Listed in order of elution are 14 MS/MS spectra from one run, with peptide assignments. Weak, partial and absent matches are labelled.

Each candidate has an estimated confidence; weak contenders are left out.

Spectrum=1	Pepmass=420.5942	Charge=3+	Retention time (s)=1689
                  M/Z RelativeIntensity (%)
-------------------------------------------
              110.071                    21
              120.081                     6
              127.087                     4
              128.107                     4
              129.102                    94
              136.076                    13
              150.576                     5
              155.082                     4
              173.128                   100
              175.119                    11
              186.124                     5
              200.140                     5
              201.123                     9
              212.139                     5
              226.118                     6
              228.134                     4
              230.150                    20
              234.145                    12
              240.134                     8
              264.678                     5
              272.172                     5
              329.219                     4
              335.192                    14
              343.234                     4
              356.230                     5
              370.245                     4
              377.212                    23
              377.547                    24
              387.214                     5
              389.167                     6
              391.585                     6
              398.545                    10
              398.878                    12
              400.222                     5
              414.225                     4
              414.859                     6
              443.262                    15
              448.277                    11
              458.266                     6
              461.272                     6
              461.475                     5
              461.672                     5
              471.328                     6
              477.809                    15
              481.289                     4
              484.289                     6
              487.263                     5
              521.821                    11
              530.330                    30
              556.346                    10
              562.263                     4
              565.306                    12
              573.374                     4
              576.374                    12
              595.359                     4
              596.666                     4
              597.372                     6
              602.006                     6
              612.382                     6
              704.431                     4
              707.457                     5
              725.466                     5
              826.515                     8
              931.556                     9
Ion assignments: a2 (173.128); y9^2 (530.330); b4 (443.262); y3 (335.192); y5 (576.374); y2 (234.145); y4 (448.277); y9-17^2 (521.821); b5 (556.346); b2 (201.123); y8 (931.556); int. KNIQ (484.289); int. KITK (471.328); y10^3 (391.585); int. IKN (356.230); int. IQK (370.245); b3 (329.219); int. KIT (343.234); y6 (704.431)
Call: SIKNIQKITKS
Estimated probability: 0.99
Bonds covered: 9 of 10
Taxon: Homo sapiens

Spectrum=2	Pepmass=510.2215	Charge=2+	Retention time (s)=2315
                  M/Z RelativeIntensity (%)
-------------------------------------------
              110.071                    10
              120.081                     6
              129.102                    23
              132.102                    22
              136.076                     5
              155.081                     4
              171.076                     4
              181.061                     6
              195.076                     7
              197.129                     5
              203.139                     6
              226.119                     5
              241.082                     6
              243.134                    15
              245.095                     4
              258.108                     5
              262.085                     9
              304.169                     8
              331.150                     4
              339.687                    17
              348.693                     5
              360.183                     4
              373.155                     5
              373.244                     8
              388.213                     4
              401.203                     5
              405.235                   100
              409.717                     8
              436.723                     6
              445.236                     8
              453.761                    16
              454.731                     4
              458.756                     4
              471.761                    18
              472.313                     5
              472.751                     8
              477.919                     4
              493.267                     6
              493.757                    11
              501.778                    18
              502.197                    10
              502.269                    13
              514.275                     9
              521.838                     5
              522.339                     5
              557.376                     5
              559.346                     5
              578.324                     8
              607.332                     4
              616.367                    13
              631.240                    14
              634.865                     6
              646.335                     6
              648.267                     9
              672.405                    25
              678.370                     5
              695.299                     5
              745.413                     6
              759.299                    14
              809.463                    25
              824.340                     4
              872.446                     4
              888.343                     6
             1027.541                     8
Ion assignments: y1 (132.102); y2-18 (243.134); b5 (631.240); b6 (759.299); b4 (502.197); b7 (888.343); b3 (373.155); b6-64 (695.299); b2 (245.095); b7-64 (824.340)
Call: M[+15.9949]PQEEQEL
Estimated probability: 0.90
Bonds covered: 6 of 7
Taxon: Homo sapiens

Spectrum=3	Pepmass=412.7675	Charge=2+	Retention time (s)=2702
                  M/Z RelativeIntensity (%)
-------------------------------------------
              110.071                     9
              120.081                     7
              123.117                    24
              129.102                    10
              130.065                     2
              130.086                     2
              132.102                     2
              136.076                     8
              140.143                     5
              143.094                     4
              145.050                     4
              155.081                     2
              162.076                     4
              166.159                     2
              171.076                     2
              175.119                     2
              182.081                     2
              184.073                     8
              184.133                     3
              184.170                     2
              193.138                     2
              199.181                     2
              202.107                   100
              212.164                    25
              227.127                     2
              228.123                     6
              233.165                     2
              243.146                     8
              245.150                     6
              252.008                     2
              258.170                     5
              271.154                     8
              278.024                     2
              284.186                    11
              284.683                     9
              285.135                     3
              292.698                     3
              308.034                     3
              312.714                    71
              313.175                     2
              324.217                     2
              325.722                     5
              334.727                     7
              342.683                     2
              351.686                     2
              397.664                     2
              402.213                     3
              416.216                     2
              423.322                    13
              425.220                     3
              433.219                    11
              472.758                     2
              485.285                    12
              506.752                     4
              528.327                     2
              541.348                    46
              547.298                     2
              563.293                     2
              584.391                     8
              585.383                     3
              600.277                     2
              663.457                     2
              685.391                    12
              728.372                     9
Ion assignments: nothing assigned
Call: no peptide assigned

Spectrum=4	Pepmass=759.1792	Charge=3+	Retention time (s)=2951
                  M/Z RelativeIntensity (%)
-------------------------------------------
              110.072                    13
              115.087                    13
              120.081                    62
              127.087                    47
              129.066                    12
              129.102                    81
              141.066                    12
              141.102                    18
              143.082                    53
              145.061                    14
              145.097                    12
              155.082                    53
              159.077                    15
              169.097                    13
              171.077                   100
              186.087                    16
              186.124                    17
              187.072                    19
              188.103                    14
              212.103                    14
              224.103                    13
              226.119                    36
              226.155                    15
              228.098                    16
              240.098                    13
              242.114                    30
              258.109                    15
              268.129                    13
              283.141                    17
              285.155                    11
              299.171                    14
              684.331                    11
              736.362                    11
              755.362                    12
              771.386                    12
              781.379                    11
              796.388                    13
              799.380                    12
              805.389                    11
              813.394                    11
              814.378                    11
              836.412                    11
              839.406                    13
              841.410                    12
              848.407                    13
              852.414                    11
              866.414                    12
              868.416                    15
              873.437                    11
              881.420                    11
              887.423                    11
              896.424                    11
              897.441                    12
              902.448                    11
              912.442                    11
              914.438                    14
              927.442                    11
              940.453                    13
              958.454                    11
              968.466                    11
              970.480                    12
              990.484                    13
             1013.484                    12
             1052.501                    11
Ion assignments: nothing assigned
Call: not identified

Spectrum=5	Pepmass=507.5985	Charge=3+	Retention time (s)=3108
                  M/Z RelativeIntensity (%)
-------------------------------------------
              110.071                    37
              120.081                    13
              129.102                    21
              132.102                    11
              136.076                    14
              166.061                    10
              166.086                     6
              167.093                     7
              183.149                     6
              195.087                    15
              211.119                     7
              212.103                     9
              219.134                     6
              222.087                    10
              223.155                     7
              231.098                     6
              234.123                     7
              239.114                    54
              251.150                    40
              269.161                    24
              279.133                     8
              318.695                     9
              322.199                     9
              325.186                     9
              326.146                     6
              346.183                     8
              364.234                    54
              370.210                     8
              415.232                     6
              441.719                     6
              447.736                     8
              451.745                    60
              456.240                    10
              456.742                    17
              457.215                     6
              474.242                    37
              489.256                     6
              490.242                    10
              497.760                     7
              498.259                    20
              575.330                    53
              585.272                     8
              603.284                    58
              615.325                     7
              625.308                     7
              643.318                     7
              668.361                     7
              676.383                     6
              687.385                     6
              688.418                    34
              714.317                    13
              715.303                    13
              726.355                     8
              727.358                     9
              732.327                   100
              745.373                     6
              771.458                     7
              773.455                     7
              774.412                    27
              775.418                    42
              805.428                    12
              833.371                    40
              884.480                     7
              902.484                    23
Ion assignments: nothing assigned
Call: unassigned

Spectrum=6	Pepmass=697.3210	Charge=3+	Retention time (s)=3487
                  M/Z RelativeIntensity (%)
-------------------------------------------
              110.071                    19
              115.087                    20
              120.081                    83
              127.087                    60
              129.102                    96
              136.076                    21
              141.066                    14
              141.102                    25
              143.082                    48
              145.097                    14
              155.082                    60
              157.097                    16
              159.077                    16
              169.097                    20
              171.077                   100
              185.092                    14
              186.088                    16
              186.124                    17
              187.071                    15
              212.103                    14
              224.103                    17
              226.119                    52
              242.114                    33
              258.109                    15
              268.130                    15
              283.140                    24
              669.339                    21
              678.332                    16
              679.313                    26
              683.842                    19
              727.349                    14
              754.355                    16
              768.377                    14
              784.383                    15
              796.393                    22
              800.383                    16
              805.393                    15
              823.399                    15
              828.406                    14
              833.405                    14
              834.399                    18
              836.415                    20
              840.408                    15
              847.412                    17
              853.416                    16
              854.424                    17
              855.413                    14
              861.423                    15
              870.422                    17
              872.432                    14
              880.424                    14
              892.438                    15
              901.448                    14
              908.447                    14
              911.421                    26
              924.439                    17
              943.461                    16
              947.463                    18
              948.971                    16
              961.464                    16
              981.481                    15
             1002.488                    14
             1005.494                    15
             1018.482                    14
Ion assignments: nothing assigned
Call: unknown

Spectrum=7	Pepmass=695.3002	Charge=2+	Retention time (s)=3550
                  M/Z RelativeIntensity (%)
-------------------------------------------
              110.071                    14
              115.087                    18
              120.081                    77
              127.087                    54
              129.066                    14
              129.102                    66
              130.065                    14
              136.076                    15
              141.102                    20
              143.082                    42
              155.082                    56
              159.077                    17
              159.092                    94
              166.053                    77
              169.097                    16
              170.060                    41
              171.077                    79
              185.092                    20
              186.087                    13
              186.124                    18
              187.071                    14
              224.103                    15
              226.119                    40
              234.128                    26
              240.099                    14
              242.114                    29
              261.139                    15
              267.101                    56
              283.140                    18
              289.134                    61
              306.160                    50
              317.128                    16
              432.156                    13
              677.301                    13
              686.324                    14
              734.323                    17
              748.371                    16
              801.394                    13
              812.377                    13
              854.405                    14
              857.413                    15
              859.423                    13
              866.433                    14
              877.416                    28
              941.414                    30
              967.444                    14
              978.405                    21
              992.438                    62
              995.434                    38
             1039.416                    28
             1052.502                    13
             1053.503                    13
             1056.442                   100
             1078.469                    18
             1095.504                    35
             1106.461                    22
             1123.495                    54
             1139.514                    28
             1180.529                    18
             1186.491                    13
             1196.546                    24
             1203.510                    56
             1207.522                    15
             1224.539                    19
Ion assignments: y8 (1056.442); imm. W (159.092); y1 (166.053); imm. F (120.081); y8-64 (992.438); y9 (1203.510); y2 (267.101); b8 (1123.495); a2 (306.160); b7 (995.434); a8 (1095.504); y7 (941.414); y7-64 (877.416); y9-64 (1139.514); y8-17 (1039.416); a9 (1196.546); b8-17 (1106.461); b7-17 (978.405); b9 (1224.539); b5 (734.323); y6-64 (748.371); b9-17 (1207.522); a7 (967.444); y9-17 (1186.491); y6 (812.377)
Call: WFDERFNQTM[+15.9949]
Estimated probability: 0.99
Bonds covered: 8 of 9
Taxon: Homo sapiens

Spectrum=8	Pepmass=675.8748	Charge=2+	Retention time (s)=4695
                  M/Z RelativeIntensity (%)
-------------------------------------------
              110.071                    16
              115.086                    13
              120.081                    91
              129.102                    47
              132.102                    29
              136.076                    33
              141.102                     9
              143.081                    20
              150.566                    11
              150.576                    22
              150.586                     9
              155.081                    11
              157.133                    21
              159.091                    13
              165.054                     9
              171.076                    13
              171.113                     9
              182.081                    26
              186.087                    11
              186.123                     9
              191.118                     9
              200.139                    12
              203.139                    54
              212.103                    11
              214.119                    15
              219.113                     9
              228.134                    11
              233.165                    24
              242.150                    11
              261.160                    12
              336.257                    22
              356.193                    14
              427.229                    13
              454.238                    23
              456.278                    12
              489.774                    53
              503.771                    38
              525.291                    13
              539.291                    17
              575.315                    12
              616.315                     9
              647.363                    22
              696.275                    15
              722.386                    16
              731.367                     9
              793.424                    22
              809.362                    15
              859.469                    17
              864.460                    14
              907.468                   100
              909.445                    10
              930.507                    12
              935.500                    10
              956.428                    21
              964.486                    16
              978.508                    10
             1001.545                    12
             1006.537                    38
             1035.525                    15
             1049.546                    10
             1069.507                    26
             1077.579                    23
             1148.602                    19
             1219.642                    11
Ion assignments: b9 (907.468); imm. F (120.081); y2 (203.139); b10^2 (503.771); b10 (1006.537); y1 (132.102); b11 (1077.579); b9^2 (454.238); b7 (793.424); b12 (1148.602); b11^2 (539.291); b6 (722.386); int. GGV (214.119); int. GVA (228.134); int. AGG (186.087); int. LAG (242.150); b13 (1219.642); a2 (191.118); b2 (219.113)
Call: FAKDFLAGGVAAAI
Estimated probability: 0.98
Bonds covered: 8 of 13
Taxon: Homo sapiens

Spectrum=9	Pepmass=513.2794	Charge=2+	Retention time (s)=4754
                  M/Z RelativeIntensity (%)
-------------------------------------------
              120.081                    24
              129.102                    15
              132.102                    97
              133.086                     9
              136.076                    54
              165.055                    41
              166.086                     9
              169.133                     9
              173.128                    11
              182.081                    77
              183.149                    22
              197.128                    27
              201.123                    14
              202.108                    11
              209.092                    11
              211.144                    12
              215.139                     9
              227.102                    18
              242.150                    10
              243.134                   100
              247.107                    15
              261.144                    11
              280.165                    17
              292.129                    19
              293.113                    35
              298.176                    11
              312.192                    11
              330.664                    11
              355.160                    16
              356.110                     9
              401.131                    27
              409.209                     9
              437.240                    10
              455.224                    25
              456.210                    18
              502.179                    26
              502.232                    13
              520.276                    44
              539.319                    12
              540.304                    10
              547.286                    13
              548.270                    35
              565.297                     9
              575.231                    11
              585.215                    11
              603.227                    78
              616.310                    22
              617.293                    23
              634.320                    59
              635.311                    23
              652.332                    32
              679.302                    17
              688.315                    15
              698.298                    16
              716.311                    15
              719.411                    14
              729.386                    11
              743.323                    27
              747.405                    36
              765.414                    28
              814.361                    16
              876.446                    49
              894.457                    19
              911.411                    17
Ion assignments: y2-18 (243.134); y1 (132.102); b6-18 (634.320); b8-18 (876.446); b7-18 (747.405); b5-17 (548.270); b6 (652.332); b7 (765.414); b8 (894.457); int. PIS-18 (280.165); b3 (355.160); b5-18 (547.286); int. PIS (298.176); b2-17 (209.092); y2 (261.144); int. PISLE (540.304); int. PEPI (437.240); b5 (565.297)
Call: QPEPISLEL
Estimated probability: 0.95
Bonds covered: 5 of 8
Taxon: Homo sapiens

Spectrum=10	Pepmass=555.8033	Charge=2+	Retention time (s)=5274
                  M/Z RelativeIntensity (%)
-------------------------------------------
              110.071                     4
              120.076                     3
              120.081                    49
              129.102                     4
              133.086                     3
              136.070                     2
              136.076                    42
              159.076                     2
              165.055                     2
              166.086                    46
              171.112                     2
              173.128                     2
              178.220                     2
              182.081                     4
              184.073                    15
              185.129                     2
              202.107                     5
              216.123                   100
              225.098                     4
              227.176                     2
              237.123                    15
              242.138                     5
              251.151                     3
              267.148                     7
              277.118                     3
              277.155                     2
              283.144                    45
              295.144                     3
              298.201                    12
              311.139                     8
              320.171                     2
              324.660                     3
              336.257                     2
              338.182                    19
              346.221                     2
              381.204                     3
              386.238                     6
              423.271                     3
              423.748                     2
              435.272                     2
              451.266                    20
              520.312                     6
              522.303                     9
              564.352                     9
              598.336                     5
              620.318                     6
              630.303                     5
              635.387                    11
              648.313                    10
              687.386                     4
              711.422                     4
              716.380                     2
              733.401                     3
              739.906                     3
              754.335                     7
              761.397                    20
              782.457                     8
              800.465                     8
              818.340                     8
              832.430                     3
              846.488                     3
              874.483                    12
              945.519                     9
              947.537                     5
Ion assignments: imm. F (120.081); y1 (166.086); a2 (283.144); imm. Y (136.076); b6 (761.397); int. ISHI (451.266); int. ISH (338.182); y2 (237.123); b7 (874.483); b5 (648.313); b8 (945.519); b2 (311.139); y7-18 (782.457); y7 (800.465); a5 (620.318); b5-18 (630.303); y8 (947.537); y6 (687.386); imm. H (110.071); int. SH (225.098); b6^2 (381.204); b5^2 (324.660); int. HI (251.151); a7 (846.488); a6 (733.401); int. LA (185.129); int. HILA (435.272); int. IL (227.176); int. ISH-18 (320.171)
Call: YFISHILAF
Estimated probability: 0.98
Bonds covered: 7 of 8
Taxon: Homo sapiens

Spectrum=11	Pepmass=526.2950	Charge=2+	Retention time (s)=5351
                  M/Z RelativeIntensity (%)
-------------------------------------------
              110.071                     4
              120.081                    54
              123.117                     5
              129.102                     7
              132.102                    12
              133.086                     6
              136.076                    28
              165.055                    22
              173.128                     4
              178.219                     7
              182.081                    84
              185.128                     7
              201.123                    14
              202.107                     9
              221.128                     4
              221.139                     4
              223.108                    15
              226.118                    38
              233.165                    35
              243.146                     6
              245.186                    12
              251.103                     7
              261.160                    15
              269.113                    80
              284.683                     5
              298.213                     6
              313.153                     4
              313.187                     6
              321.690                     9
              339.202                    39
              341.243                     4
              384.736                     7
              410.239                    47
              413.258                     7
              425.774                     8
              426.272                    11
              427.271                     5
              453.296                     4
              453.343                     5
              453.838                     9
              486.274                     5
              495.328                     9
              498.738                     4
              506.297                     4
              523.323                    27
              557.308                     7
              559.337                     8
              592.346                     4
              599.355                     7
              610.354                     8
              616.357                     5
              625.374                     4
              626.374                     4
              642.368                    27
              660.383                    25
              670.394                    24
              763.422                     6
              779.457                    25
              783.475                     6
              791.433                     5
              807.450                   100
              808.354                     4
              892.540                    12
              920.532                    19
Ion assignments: y1 (182.081); y2 (269.113); imm. F (120.081); int. PQLA (410.239); int. PQL (339.202); a2 (233.165); imm. Y (136.076); int. PQLAI (523.323); b6 (670.394); b2 (261.160); int. QLAI (426.272); int. PQLAIS (610.354); y2-18 (251.103); b5 (599.355); int. LAI (298.213); b7 (783.475); int. QLA (313.187); b4 (486.274); y7 (791.433)
Call: LFPQLAISY
Estimated probability: 0.95
Bonds covered: 6 of 8
Taxon: Homo sapiens

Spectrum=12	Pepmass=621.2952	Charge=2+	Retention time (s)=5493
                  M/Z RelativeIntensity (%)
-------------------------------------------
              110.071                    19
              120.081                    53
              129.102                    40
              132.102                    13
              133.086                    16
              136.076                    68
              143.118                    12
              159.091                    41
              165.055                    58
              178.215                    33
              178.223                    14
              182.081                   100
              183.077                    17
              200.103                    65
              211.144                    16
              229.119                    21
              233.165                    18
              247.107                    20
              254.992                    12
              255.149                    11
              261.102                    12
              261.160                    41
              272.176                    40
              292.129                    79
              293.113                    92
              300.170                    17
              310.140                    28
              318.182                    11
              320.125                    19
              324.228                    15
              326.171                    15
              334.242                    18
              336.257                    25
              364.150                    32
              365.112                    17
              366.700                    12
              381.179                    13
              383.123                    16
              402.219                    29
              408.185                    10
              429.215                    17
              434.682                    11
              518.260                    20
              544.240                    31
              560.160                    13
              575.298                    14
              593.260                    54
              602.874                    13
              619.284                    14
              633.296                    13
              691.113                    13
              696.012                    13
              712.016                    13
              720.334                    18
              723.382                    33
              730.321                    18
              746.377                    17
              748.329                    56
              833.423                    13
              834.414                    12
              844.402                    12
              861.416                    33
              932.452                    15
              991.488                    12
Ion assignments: y1 (182.081); y2-17 (293.113); y2-18 (292.129); imm. Y (136.076); b6 (748.329); imm. F (120.081); imm. W (159.091); a2 (272.176); b7 (861.416); y3-17 (364.150); b4 (544.240); y2 (310.140); int. DFG (320.125); a6 (720.334); b6-18 (730.321); b3 (429.215); b2 (300.170); b8 (932.452); a7 (833.423); y3 (381.179); int. FGL (318.182)
Call: WLEDFGLAQY
Estimated probability: 0.98
Bonds covered: 7 of 9
Taxon: Homo sapiens

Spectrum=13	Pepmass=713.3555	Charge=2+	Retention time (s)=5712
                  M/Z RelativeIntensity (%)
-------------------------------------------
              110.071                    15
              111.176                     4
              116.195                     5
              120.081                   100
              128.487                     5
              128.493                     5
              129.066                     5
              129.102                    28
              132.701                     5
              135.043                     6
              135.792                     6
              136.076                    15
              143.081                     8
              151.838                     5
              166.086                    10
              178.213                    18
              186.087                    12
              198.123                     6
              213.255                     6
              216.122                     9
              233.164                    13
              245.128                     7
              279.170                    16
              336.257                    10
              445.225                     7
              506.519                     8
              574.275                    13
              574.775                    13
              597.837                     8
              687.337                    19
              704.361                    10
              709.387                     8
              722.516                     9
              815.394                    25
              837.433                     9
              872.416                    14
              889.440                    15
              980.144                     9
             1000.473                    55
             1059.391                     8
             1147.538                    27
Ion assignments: imm. F (120.081); b9 (1000.473); b10 (1147.538); b7 (815.394); b6 (687.337); y2 (279.170); b8 (872.416); int. QG (186.087); y1 (166.086); b2 (245.128)
Call: FPIEEAQGQFLF
Estimated probability: 0.98
Bonds covered: 7 of 11
Taxon: Homo sapiens

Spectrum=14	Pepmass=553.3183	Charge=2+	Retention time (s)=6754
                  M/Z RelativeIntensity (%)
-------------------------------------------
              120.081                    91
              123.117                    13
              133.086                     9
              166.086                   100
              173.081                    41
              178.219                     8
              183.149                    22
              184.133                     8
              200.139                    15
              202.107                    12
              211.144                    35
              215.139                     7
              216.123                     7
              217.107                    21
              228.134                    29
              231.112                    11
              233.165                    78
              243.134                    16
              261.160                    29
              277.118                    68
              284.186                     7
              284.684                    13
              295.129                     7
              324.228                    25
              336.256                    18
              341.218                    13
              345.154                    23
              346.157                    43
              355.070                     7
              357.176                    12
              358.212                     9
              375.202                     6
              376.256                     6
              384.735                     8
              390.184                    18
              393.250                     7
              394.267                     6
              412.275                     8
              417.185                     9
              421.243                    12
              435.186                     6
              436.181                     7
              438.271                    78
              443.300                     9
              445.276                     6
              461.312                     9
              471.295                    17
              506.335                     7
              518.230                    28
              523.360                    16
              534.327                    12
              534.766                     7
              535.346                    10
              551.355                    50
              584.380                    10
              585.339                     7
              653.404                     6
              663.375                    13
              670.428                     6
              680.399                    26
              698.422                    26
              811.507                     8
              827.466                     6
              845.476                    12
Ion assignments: y1 (166.086); imm. F (120.081); int. PLLN (438.271); a2 (233.165); y2-18 (277.118); int. PLLNI (551.355); b2 (261.160); int. PLLNIE (680.399); b6 (698.422); int. LPL (324.228); b4 (471.295); int. LLN (341.218); int. NIE (357.176); y7 (845.476); b5 (584.380); b3 (358.212); a4 (443.300); b7 (811.507); y2 (295.129); a6 (670.428); y7-18 (827.466)
Call: FLPLLNIEF
Estimated probability: 0.95
Bonds covered: 7 of 8
Taxon: Homo sapiens

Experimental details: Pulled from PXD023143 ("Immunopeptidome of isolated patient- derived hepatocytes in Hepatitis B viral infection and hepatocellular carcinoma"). Sample organism: Homo sapiens. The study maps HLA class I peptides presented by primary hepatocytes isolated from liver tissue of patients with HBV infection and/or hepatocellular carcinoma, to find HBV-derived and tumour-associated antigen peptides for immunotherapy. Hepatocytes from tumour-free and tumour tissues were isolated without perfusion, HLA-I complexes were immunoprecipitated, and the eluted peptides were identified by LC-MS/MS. Experimental condition: extract: HLA-I bound peptides (immunoprecipitation). The peptides were analyzed without enzymatic digestion. Setup: Orbitrap Fusion Lumos, HCD.